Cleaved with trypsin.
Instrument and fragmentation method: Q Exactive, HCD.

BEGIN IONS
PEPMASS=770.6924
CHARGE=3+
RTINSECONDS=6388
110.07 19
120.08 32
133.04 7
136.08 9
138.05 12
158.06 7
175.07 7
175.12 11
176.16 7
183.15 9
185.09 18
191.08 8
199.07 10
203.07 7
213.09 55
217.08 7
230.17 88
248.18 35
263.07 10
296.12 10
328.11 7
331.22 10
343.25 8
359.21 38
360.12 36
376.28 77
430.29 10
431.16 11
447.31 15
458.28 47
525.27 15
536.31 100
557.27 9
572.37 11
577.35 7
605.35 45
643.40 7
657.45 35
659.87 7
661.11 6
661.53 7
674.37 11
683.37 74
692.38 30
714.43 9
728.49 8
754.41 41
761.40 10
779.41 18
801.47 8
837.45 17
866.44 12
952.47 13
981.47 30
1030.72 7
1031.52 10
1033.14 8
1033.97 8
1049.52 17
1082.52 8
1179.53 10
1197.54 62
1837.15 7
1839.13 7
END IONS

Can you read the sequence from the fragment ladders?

Converting the precursor at m/z 770.6924 (3+) to neutral mass gives 2309.055 Da.

y series read C-terminus first; origin at water plus a proton (19.018):
y1 376.28: +357.26 = K(+229.16)
y2 536.31: +160.03 = C(+57.02)
y3 683.37: +147.06 = F
y4 754.41: +71.04 = A
MH+ exceeds the last y ion by 1555.65, corresponding to residues left unassigned

b series, read from the N-terminus, starting from a proton (1.007):
b1 359.21: +358.20 = E with the terminal +229.16
b2 458.28: +99.07 = V
b3 605.35: +147.07 = F
b4 692.38: +87.03 = S
b5 779.41: +87.03 = S
b6 866.44: +87.03 = S
b7 981.47: +115.03 = D
b8 1082.52: +101.05 = T
b9 1197.54: +115.02 = D

b 1197.54 plus y 754.41 differs from the neutral mass plus two protons by 359.12 = residues left unassigned

What the steps support is [TMT6plex]-EVFSSSDTD[359.12]AFC[Carbamidomethyl]K[TMT6plex]; they leave the rest open.

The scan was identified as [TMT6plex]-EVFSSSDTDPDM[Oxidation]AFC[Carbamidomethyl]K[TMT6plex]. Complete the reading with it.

359.12 Da is PDM[Oxidation], whose residues add up to 359.115.
Total: 2309.060 Da calculated, 2309.055 Da from the precursor.

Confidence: near certain
Matched peaks:
120.08	F immonium
133.04	C(cam) immonium
175.07	internal SS
185.09	internal DP-CO
199.07	internal DT-H2O
203.07	internal SD
213.09	internal DP
217.08	internal DT
230.17	cleaved tag
263.07	internal DM[Oxidation]
328.11	internal DPD
331.22	a(1)
359.21	b(1)
360.12	internal PDM[Oxidation]
376.28	y(1)
430.29	a(2)
431.16	internal PDM[Oxidation]A
458.28	b(2)
525.27	y(7)-CH4SO++
536.31	y(2)
557.27	y(7)++
577.35	a(3)
605.35	b(3)
674.37	b(4)-H2O
683.37	y(3)
692.38	b(4)
754.41	y(4)
761.40	b(5)-H2O
779.41	b(5)
837.45	y(5)-CH4SO
866.44	b(6)
952.47	y(6)-CH4SO
981.47	b(7)
1049.52	y(7)-CH4SO
1082.52	b(8)
1179.53	b(9)-H2O
1197.54	b(9)